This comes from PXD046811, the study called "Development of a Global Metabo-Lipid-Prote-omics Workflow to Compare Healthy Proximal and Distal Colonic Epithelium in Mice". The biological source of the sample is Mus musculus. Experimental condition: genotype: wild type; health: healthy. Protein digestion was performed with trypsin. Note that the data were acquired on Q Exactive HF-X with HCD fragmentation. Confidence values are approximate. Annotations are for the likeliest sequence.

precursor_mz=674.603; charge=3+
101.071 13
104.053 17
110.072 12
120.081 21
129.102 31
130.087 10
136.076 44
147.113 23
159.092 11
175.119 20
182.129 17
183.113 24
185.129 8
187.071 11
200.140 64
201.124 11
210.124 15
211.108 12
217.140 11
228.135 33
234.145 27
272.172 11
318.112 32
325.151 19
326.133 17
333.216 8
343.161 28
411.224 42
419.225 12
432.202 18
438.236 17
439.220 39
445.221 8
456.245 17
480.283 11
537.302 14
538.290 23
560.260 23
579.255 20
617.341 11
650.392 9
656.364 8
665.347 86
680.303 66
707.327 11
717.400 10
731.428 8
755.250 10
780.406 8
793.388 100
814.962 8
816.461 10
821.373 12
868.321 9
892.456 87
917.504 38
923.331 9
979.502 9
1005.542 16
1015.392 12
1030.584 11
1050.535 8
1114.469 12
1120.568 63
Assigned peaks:
- 136.076: Y immonium
- 560.260: y_4+
- 120.081: F immonium
- 175.119: y_1+
- 432.202: y_3+
- 101.071: Q immonium
- 110.072: H immonium
- 821.373: y_6+
- 272.172: y_2+
- 707.327: y_5+
- 923.331: b_7+
Candidate peptides:
  YEGHFC(cam)EYDNFQC(cam)PR (confidence 90%)
Molecular formula: C88H116N24O28S2 | Theoretical neutral mass: 2020.7832 Da | Cleavages seen: 7 of 14 | From protein: Integrin beta-4 (Itgb4, A2A863) | Location: 533-547 | Protein's organism: Mus musculus | Measured neutral mass: 2020.787 Da | Residues the ladder does not order: Y1-E7, Y8-D9
Looks chimeric with: QVDIVITC(cam)TGNK, 2+, precursor 674.35. Ions: y_1+ 147.113, b_2+ 228.135, b_3+ 343.161, y_4+ 419.225, b_4+ 456.245, y_5+ 579.255, y_6+ 680.303, y_7+ 793.388, y_8+ 892.456, y_9+ 1005.542, y_10+ 1120.568